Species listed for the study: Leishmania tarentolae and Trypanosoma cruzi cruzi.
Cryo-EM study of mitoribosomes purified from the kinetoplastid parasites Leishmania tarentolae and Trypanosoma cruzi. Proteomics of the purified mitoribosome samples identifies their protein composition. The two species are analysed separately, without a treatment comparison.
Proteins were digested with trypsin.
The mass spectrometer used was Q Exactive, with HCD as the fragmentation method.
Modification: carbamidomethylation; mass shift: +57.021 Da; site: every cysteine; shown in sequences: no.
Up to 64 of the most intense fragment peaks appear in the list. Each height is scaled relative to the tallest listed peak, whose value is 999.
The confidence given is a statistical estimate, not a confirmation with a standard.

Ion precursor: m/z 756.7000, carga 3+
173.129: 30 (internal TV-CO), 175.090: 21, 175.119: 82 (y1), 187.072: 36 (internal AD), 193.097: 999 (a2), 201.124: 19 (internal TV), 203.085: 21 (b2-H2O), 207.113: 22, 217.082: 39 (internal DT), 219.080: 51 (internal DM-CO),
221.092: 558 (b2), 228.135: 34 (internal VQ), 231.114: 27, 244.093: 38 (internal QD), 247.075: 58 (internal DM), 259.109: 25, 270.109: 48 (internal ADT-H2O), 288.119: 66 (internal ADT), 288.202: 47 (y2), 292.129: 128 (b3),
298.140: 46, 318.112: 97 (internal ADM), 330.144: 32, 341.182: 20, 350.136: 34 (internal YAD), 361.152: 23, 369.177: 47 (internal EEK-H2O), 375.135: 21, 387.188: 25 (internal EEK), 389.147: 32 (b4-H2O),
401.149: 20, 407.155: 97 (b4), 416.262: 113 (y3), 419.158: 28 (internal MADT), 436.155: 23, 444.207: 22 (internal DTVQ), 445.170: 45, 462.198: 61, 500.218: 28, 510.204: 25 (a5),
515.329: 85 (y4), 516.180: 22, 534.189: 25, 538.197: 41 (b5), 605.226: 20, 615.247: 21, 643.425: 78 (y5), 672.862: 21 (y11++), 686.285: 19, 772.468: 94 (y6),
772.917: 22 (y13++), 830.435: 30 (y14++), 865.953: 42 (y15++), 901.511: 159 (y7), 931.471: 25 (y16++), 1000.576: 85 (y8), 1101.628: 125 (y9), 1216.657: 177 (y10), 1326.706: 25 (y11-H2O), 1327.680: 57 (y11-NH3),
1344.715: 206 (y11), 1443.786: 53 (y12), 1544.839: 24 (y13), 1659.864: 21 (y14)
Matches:
1) GYADMADTVQDTVEEKVQLR: 99%
Modifications: none | Elemental formula: C95H154N26O36S | Monoisotopic mass: 2267.0740 Da | Error: +1.8 ppm | Share of listed intensity explained: 89% | Organism: Leishmania tarentolae | Order taken from the database: G1-Y2